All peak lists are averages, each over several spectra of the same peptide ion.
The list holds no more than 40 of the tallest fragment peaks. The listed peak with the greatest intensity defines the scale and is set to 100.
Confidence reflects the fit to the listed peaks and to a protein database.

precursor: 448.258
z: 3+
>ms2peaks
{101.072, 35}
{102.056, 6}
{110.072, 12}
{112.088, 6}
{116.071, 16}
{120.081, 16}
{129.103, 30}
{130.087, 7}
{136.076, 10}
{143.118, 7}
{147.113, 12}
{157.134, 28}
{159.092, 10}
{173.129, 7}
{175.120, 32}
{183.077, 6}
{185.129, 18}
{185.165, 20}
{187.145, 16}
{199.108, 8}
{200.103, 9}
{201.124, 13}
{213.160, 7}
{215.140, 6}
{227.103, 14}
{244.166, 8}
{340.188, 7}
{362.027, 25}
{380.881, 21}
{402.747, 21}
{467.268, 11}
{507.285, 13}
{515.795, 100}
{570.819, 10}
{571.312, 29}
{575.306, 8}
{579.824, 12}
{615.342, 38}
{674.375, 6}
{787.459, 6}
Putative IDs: {"IAQPELVNFRR": "99%"}
PTMs: none
Molecular formula: C60H99N19O16
Bond coverage: 6 of 10
Source protein: Multifunctional Ser/Thr-tRNA deacylase ProXp-y (proXp-y, P64483)
Residues: 155-165
Taxon: Escherichia coli
Peak annotations: immonium Q = 101.072, immonium E = 102.056, immonium R-NH3 = 112.088, immonium F = 120.081, a2 = 157.134, y1 = 175.120, b2 = 185.129, internal-LV-CO = 185.165, internal-PE-CO = 199.108, internal-AQ = 200.103, internal-LV = 213.160, internal-PE = 227.103, internal-PEL = 340.188, y6^2+ = 402.747, y7^2+ = 467.268, y8-NH3^2+ = 507.285, y8^2+ = 515.795, y9-H2O^2+ = 570.819, y9-NH3^2+ = 571.312, y4-NH3 = 575.306, y9^2+ = 579.824, y10^2+ = 615.342, y5-NH3 = 674.375, y6-NH3 = 787.459

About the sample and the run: The material is from Escherichia coli. Fragmentation used: HCD.